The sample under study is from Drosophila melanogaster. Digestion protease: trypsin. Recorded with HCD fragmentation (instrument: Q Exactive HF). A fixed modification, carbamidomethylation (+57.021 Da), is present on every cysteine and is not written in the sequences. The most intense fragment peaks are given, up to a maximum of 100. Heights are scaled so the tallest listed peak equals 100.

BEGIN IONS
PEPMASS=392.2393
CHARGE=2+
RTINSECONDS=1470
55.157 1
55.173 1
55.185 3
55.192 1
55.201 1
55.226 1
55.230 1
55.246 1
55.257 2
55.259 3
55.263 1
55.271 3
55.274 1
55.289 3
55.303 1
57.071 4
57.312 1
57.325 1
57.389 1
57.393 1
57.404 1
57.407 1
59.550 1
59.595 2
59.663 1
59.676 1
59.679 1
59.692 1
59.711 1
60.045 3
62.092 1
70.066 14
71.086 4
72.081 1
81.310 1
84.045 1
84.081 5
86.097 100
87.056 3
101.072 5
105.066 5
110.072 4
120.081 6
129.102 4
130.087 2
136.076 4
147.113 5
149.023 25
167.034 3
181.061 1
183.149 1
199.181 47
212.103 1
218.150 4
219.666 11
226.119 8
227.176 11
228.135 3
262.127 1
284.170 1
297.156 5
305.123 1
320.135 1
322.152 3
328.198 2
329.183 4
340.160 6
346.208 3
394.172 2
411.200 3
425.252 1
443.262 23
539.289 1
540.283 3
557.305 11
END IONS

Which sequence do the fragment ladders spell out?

The neutral mass of the precursor (m/z 392.2393, 2+) is 782.464 Da.

y ions, from the C-terminus, starting at water plus a proton (19.018):
y1 147.113: +128.095 = K
y2 218.150: +71.037 = A
y3 346.208: +128.058 = Q
y4 443.262: +97.054 = P
y5 557.305: +114.043 = N
Between the last y ion and the whole peptide (MH+): 226.17 = tentatively L/I + L/I

These singly charged ions give only part of the sequence: [226.17 Da]NPQAK.

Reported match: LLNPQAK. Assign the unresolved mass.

LL weighs 226.168, for the gap of 226.17.
The whole peptide comes to 782.465 Da, against 782.464 measured.

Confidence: near certain
Matched peaks: 86.097 is imm L/I; 199.181 is a2; 443.262 is y4; 70.066 is imm P; 557.305 is y5; 227.176 is b2; 226.119 is int(PQ); 340.160 is int(NPQ); 297.156 is int(PQA); 84.081 is imm K-17; 101.072 is imm Q; 147.113 is y1; 129.102 is y1-18; 218.150 is y2; 329.183 is y3-17; 87.056 is imm N; 346.208 is y3; 411.200 is int(NPQA); 228.135 is int(LN); 540.283 is y5-17; 328.198 is y3-18; 130.087 is y1-17; 84.045 is imm Q-17; 212.103 is int(NP); 425.252 is y4-18